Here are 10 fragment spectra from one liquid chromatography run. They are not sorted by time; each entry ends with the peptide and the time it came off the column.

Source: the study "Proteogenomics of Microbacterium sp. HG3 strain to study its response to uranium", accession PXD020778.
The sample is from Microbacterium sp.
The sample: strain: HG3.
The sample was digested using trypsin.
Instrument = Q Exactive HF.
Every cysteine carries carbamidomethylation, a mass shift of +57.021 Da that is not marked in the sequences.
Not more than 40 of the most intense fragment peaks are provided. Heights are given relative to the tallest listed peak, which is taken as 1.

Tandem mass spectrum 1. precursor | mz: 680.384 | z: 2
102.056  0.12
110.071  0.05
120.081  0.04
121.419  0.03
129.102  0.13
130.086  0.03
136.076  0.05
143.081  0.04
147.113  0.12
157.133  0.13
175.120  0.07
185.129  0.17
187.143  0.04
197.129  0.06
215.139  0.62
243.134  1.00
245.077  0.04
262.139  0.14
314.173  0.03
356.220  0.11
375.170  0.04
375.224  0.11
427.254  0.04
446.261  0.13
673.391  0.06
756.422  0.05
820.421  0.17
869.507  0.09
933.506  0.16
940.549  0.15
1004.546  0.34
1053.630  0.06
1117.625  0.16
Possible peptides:
1. LEIALM(+15.99)NLALDK, very high, 99%
Labelled peaks:
- b2+, 243.134
- a2+, 215.139
- y9+, 1004.546
- internal-IA, 185.129
- y7+, 820.421
- y8+, 933.506
- y10+, 1117.625
- y9-CH4SO+, 940.549
- y2+, 262.139
- y4+, 446.261
- internal-IA-CO, 157.133
- y1-H2O+, 129.102
- immonium E, 102.056
- y1+, 147.113
- b3+, 356.220
- y3+, 375.224
- y8-CH4SO+, 869.507
- y10-CH4SO+, 1053.630
- y6+, 673.391
- y7-CH4SO+, 756.422
- b4+, 427.254
- internal-LM(+15.99)N, 375.170
- y1-NH3+, 130.086
- internal-EIA, 314.173
RT (min): 81.2

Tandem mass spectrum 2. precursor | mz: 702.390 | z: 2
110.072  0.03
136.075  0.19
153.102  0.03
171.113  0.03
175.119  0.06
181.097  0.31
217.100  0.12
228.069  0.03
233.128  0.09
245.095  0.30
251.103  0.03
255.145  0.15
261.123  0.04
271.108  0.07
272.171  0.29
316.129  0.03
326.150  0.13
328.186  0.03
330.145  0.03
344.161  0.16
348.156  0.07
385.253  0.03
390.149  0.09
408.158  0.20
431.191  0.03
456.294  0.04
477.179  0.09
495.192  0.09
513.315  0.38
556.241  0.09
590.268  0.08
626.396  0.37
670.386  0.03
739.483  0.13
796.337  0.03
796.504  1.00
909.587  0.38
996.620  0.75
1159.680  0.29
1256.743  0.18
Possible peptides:
1. M(+15.99)PYSIGLLGAIPR, very high, 99%
Labelled peaks:
- y8+, 796.504
- y10+, 996.620
- y5+, 513.315
- y9+, 909.587
- y6+, 626.396
- b2-CH4SO+, 181.097
- b2+, 245.095
- y2+, 272.171
- y11+, 1159.680
- b3+, 408.158
- immonium Y, 136.075
- y12+, 1256.743
- b3-CH4SO+, 344.161
- y2-NH3+, 255.145
- y7+, 739.483
- a2+, 217.100
- b3-H2O+, 390.149
- b4-H2O+, 477.179
- internal-PY-CO, 233.128
- b4+, 495.192
- b5-H2O+, 590.268
- internal-PYS, 348.156
- y1+, 175.119
- y4+, 456.294
- internal-PY, 261.123
- prec-CH4SO++, 670.386
- internal-IG, 171.113
- y3+, 385.253
- b4-CH4SO+, 431.191
- internal-PYS-H2O, 330.145
- internal-YS, 251.103
RT (min): 85.7

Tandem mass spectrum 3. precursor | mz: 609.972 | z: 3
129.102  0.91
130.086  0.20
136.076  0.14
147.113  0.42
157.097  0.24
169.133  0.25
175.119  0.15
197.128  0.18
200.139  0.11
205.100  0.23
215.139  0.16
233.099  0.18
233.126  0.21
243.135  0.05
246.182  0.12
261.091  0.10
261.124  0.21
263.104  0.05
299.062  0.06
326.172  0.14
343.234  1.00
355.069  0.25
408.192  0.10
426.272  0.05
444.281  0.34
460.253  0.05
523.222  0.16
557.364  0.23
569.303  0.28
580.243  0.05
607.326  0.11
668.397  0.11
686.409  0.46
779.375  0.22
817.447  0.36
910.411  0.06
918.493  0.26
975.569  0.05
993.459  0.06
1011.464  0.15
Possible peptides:
1. KAPYFDGMTMELTPVK, very high, 99%
Labelled peaks:
- y3+, 343.234
- y1-H2O+, 129.102
- y6+, 686.409
- y1+, 147.113
- y7+, 817.447
- y4+, 444.281
- y8+, 918.493
- internal-PV-CO, 169.133
- y5+, 557.364
- b7+, 779.375
- internal-PY-CO, 233.126
- internal-PY, 261.124
- y1-NH3+, 130.086
- internal-PV, 197.128
- internal-LT, 215.139
- internal-PYFD, 523.222
- b9+, 1011.464
- immonium Y, 136.076
- y2+, 246.182
- b2+, 200.139
- y6-H2O+, 668.397
- b5+, 607.326
- internal-ME, 261.091
- internal-PYF, 408.192
- b8+, 910.411
- b9-H2O+, 993.459
- internal-PYFDG, 580.243
- b4+, 460.253
- internal-EL, 243.135
- y4-H2O+, 426.272
- internal-FD, 263.104
RT (min): 70.0

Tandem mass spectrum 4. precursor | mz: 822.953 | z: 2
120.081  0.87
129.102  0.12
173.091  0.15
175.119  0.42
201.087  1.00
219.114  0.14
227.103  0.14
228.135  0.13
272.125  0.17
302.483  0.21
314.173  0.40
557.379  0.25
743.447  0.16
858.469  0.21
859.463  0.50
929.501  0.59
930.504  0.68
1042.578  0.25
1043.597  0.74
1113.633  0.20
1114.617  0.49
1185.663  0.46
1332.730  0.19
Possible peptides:
1. EALFAALADADAVLVR, very high, 99%
Labelled peaks:
- b2+, 201.087
- immonium F, 120.081
- y9+ isotope, 930.504
- y9+, 929.501
- y1+, 175.119
- b3+, 314.173
- y5+, 557.379
- y10+, 1042.578
- y8+, 858.469
- y11+, 1113.633
- y7+, 743.447
- a2+, 173.091
- internal-FA, 219.114
RT (min): 116.4

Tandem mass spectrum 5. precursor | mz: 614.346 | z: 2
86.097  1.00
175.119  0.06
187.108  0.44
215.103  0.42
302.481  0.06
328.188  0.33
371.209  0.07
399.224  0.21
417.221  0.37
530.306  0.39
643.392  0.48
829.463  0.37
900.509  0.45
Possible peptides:
1. DVIAWLLGGGAR, very high, 99%
Labelled peaks:
- immonium L/I, 86.097
- y7+, 643.392
- y9+, 900.509
- a2+, 187.108
- b2+, 215.103
- y6+, 530.306
- y5+, 417.221
- y8+, 829.463
- b3+, 328.188
- b4+, 399.224
- internal-IAW, 371.209
- y1+, 175.119
RT (min): 123.0

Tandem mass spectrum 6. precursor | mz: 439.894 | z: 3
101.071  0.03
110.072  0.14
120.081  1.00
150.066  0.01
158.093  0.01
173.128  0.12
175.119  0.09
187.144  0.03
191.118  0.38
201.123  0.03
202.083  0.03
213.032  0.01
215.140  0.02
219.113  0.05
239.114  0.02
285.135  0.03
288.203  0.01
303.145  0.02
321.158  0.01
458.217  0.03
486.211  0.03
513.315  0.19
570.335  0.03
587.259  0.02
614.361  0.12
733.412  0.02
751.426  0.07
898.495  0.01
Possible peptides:
1. AFGGSFHTPQIR, very high, 99%
Labelled peaks:
- immonium F, 120.081
- a2+, 191.118
- y4+, 513.315
- immonium H, 110.072
- y5+, 614.361
- y1+, 175.119
- y6+, 751.426
- b2+, 219.113
- internal-GGS, 202.083
- immonium Q, 101.071
- internal-FH, 285.135
- internal-HT, 239.114
- y6-H2O+, 733.412
- y7+, 898.495
- y2+, 288.203
- y1-NH3+, 158.093
RT (min): 39.8

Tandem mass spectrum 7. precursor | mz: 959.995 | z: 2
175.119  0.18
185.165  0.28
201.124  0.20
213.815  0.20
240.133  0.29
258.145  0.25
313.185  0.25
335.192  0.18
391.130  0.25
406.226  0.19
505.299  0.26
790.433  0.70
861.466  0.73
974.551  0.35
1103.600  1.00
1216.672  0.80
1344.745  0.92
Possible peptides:
1. LSGMDAGAIEIAGLDVASTK, very high, 99%
Labelled peaks:
- y11+, 1103.600
- y14+, 1344.745
- y12+, 1216.672
- y9+, 861.466
- y8+, 790.433
- y10+, 974.551
- b3-H2O+, 240.133
- y5+, 505.299
- internal-SGMD, 391.130
- b3+, 258.145
- internal-AGAI, 313.185
- b2+, 201.124
- y4+, 406.226
- y3+, 335.192
RT (min): 90.6

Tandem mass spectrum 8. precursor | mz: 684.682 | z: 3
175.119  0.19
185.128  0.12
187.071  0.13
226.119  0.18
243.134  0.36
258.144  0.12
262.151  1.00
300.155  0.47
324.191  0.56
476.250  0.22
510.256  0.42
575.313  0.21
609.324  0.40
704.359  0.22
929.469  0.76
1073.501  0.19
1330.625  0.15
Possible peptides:
1. (-17.03)-QVLEGVIAGEGSPQEVVDSR, very high, 99%
Labelled peaks:
- y2+, 262.151
- y8+, 929.469
- b3+, 324.191
- internal-LEG, 300.155
- b5+, 510.256
- b6+, 609.324
- internal-LE, 243.134
- y6+, 704.359
- y4+, 476.250
- y5+, 575.313
- y1+, 175.119
- internal-PQ, 226.119
- y13+, 1330.625
- internal-EG, 187.071
- internal-IA, 185.128
RT (min): 96.5

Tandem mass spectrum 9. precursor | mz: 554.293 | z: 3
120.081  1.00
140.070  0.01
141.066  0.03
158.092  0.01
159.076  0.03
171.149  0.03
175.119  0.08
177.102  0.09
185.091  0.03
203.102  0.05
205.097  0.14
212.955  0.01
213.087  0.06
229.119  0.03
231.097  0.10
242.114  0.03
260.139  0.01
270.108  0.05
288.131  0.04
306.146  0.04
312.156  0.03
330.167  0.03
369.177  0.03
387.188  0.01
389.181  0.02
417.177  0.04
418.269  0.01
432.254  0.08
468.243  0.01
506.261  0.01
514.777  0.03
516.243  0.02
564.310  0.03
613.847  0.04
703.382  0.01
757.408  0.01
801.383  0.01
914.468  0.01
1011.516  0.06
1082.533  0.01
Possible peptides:
1. FGTEVVPLDRDTVGR, very high, 99%
Labelled peaks:
- immonium F, 120.081
- b2+, 205.097
- internal-TE, 231.097
- a2+, 177.102
- y4+, 432.254
- y1+, 175.119
- y9-NH3+, 1011.516
- internal-TE-H2O, 213.087
- internal-TE-CO, 203.102
- b3+, 306.146
- b4-H2O+, 417.177
- y11++, 613.847
- b3-H2O+, 288.131
- internal-TEV-H2O, 312.156
- internal-TEV, 330.167
- internal-EV, 229.119
- y10++, 564.310
- internal-GT, 159.076
- internal-GT-H2O, 141.066
- y9++, 514.777
- b5-H2O+, 516.243
- internal-GTEV, 387.188
- y9-NH3++, 506.261
- y1-NH3+, 158.092
- y7-NH3+, 801.383
- y6+, 703.382
- y8-NH3+, 914.468
- y14++, 757.408
RT (min): 48.4

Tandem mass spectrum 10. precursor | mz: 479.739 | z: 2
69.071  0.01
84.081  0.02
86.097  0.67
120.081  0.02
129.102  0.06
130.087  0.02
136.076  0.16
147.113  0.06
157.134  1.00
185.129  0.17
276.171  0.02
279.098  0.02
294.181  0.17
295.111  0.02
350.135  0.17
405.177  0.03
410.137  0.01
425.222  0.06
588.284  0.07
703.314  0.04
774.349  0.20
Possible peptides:
1. AIADYMFK, very high, 99%
Labelled peaks:
- a2+, 157.134
- immonium L/I, 86.097
- y6+, 774.349
- b2+, 185.129
- y2+, 294.181
- internal-ADY, 350.135
- immonium Y, 136.076
- y4+, 588.284
- y1+, 147.113
- y1-H2O+, 129.102
- y3+, 425.222
- y5+, 703.314
- immonium K-NH3, 84.081
- y2-H2O+, 276.171
- immonium F, 120.081
- internal-DY, 279.098
- y1-NH3+, 130.087
- internal-YM, 295.111
- internal-DYM, 410.137
RT (min): 60.8